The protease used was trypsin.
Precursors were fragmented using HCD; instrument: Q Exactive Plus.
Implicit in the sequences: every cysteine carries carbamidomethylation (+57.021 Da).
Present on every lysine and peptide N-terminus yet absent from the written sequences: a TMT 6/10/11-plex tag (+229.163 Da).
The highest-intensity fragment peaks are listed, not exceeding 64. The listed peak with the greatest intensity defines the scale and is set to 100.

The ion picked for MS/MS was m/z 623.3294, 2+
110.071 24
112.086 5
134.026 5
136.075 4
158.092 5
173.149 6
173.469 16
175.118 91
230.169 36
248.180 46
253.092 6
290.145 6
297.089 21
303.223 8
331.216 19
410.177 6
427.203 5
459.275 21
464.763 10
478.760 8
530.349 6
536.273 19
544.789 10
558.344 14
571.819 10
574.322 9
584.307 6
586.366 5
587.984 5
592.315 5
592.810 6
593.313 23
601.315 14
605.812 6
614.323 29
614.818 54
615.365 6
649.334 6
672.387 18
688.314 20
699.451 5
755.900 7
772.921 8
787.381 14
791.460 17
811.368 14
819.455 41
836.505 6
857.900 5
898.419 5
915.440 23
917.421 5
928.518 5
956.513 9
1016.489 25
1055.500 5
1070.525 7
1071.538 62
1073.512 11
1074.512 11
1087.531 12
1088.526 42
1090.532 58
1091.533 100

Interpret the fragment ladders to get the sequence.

Neutral mass 1244.644 Da (precursor m/z 623.3294, 2+).

y series, C-terminal end first, starting from the mass of water plus a proton (19.018):
y1 175.118: +156.100 = R
y2 290.145: +115.027 = D
y3 427.203: +137.058 = H
y ion 688.314: +261.111 = perhaps F + N (order unknown)
y ion 787.381: +99.067 = V
y ion 915.440: +128.059 = Q
The last y ion falls 330.21 short of MH+, which corresponds to T with the terminal +229.16

The b series goes from the N-terminus, and its starting value is a proton (1.007):
b1 331.216: +330.209 = T with the terminal +229.16
b2 459.275: +128.059 = Q
b3 558.344: +99.069 = V
b4 615.365: +57.021 = G
b5 672.387: +57.022 = G
b6 819.455: +147.068 = F
b7 956.513: +137.058 = H
b8 1071.538: +115.025 = D
Interval from the last b ion to the full peptide (MH+ less H2O): 156.10 = R

The matching sequence is TQVGGFHDR, which has a calculated mass of 1244.646 Da.

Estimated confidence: confident, 99%
Assignments: y1 at 175.118, b8 at 1071.538, p-NH3 2+ at 614.818, b6 at 819.455, intact tag at 230.169, p-H2O 2+ at 614.323, immonium H at 110.071, y8 at 915.440, b2 at 459.275, y6 at 688.314, b8 2+ at 536.273, b1 at 331.216, b5 at 672.387, a6 at 791.460, y7 at 787.381, b3 at 558.344, b7 at 956.513, b7 2+ at 478.760, a1 at 303.223, a3 at 530.349, y3-NH3 at 410.177, b4 at 615.365, int HD at 253.092, y2 at 290.145, y1-NH3 at 158.092, y8-NH3 at 898.419, a7 at 928.518, immonium R-NH3 at 112.086, y3 at 427.203